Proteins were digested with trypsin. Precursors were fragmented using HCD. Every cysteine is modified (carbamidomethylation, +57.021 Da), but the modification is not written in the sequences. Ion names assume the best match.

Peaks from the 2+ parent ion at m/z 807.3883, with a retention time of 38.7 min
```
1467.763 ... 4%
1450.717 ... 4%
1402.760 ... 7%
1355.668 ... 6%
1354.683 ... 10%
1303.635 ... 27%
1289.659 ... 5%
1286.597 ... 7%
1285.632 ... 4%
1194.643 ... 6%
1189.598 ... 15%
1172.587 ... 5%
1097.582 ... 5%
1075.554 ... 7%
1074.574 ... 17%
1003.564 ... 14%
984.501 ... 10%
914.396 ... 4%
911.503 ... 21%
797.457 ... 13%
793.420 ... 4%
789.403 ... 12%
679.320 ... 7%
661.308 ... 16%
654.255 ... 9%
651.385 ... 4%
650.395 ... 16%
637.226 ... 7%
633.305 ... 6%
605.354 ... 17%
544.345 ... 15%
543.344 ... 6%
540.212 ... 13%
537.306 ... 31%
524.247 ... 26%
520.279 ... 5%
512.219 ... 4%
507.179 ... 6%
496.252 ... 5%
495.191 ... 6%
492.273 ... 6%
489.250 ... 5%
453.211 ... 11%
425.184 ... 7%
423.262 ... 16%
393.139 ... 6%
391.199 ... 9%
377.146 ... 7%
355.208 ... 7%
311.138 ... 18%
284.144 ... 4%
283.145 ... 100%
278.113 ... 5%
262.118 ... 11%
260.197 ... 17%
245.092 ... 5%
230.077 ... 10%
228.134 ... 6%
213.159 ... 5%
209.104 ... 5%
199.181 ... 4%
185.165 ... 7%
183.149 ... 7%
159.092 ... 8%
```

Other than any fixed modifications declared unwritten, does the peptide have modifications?
No, nothing to report.

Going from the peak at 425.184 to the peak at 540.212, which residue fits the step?
A gap of 115.028 fits aspartate (D), residue mass 115.027.

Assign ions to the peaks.
260.197 (y2 +LK) | 423.262 (y3 +Y) | 537.306 (y4 +N) | 650.395 (y5 +I) | 797.457 (y6 +F) | 911.503 (y7 +N) | 1074.574 (y8 +Y) | 1189.598 (y9 +D) | 1303.635 (y10 +N) | 1450.717 (y11 +F) | 311.138 (b2 +YF) | 425.184 (b3 +N) | 540.212 (b4 +D) | 520.279 (y4-NH3) | 1172.587 (y9-NH3) | 1285.632 (y10-H2O) | 1286.597 (y10-NH3) | 283.145 (a2) | 512.219 (a4) | 228.134 (int. IN) | 230.077 (int. ND) | 262.118 (int. FN) | 278.113 (int. YN) | 377.146 (int. FND) | 391.199 (int. INY) | 489.250 (int. NFIN)

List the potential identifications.
YFNDYNFINYLK
Match confidence: 0.99